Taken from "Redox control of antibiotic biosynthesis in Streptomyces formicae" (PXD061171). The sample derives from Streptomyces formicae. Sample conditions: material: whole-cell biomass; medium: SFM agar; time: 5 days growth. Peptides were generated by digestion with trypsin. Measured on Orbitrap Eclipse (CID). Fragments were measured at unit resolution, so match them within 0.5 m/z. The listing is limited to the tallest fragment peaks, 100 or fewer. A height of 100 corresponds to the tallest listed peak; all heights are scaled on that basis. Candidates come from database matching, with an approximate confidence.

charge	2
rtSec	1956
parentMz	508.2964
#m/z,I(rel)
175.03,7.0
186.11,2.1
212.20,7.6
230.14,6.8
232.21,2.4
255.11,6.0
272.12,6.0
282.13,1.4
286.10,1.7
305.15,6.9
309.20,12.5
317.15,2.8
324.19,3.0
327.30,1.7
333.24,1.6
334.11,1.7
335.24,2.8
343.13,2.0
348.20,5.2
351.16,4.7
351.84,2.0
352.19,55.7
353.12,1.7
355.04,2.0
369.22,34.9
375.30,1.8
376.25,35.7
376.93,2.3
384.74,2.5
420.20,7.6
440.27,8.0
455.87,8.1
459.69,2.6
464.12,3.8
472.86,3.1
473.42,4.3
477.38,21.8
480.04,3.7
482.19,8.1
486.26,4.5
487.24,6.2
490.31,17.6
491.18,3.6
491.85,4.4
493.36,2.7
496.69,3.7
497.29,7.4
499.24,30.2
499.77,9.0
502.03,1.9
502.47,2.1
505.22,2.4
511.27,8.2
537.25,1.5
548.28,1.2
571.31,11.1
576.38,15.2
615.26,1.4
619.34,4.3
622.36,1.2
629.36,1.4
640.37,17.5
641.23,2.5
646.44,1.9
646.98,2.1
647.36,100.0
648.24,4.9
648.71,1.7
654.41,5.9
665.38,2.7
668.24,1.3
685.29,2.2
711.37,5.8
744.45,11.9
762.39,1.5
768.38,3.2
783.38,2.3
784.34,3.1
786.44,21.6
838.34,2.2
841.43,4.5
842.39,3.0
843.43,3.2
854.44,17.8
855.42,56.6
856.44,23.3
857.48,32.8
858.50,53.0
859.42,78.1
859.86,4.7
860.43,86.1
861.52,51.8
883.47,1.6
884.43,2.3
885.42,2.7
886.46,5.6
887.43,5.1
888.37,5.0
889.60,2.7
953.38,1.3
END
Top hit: [+304.2071]-AEAAPPR
Assignment confidence: 99%
PTMs: a TMTpro tag on the N-terminus
Molecular formula: C38[13C]7H75N11[15N]2O13
Mass error: -0.0 ppm
Bond coverage: 6 of 6
Protein: Aminomethyltransferase (gcvT, A0A291QGS8)
Location: 286-292
Stretches of unproven order: none
Labelled peaks:
* 175.03 = y1
* 272.12 = y2
* 369.22 = y3
* 440.27 = y4
* 511.27 = y5
* 640.37 = y6
* 376.25 = b1
* 505.22 = b2
* 576.38 = b3
* 647.36 = b4
* 744.45 = b5
* 841.43 = b6
* 255.11 = y2-NH3
* 352.19 = y3-NH3
* 487.24 = b2-H2O
* 348.20 = a1
* 477.38 = a2
* 619.34 = a4
* 499.24 = parent-H2O(2+)
* 353.12 = y3-NH3 isotope
* 641.23 = y6 isotope
* 648.24 = b4 isotope
* 842.39 = b6 isotope